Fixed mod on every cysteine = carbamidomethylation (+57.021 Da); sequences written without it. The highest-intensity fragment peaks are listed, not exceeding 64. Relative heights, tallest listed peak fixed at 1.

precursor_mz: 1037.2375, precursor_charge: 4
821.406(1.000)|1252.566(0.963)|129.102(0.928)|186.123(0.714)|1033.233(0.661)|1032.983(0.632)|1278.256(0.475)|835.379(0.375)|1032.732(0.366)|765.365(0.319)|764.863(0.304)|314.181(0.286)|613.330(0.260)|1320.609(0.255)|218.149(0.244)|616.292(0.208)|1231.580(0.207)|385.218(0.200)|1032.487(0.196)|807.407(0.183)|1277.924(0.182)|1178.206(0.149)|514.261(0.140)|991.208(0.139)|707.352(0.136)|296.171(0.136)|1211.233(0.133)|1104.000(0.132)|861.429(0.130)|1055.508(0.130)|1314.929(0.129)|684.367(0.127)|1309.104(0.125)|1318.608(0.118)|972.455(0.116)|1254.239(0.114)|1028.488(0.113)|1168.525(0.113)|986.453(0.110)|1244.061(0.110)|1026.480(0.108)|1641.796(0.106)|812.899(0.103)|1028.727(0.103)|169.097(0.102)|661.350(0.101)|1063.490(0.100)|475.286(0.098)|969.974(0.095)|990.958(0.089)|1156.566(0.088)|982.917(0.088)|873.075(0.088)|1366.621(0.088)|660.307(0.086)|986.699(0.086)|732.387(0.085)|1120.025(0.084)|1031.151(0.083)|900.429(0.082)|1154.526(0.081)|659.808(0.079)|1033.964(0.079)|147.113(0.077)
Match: GKQAEVANQETKEDLPAENGETKTEESPASDEAGEKEAK as its M+1 isotope (very likely, 90%)
PTMs: none
Chemical formula: C169H274N48O73
Theoretical neutral mass: 4143.9204 Da
Share of listed intensity explained: 89%
Taxon: Homo sapiens
Observed mass: 4144.921 Da (M+1 peak)
Stretches of unproven order: G1-K2, N8-E10, K12-E13, P16-A17, N19-E21, T22-E26, P28-A29, S30-D31, G34-E35, K36-E37
Peak annotations: {"129.102": "y_1-H2O", "147.113": "y_1", "169.097": "b_2-NH3", "186.123": "b_2", "218.149": "y_2", "296.171": "b_3-H2O", "314.181": "b_3", "385.218": "b_4", "475.286": "y_4", "514.261": "b_5", "613.330": "b_6", "616.292": "y_12++", "659.808": "y_13++", "660.307": "y_13++ 13C", "661.350": "y_6", "684.367": "b_7", "707.352": "b_13++", "732.387": "y_7", "764.863": "b_14++", "765.365": "b_14++ 13C", "812.899": "b_15-NH3++", "821.406": "b_15++", "835.379": "y_24+++", "861.429": "y_8", "873.075": "y_25+++", "969.974": "b_18++", "1032.487": "precursor-H2O++++", "1032.732": "precursor-NH3++++", "1032.983": "precursor-NH3++++ 13C", "1033.233": "precursor-NH3++++ 13C2", "1055.508": "b_10", "1063.490": "y_10", "1104.000": "y_21++", "1120.025": "b_21++", "1154.526": "y_32+++", "1156.566": "b_11", "1168.525": "y_22++", "1178.206": "y_33+++", "1211.233": "y_34+++", "1231.580": "y_12", "1244.061": "y_24-NH3++", "1252.566": "y_24++", "1254.239": "y_35+++", "1277.924": "y_36+++", "1278.256": "y_36+++ 13C", "1309.104": "y_25++", "1318.608": "y_13", "1320.609": "y_37+++", "1366.621": "y_26++", "1641.796": "b_15"}

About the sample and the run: Taxon: Homo sapiens. Sample details: method: strong cation exchange fractionation; extract: strong cation exchange peptide fraction; fraction: SCX fraction 4. The peptides result from digestion with trypsin. MS/MS fragmentation: HCD.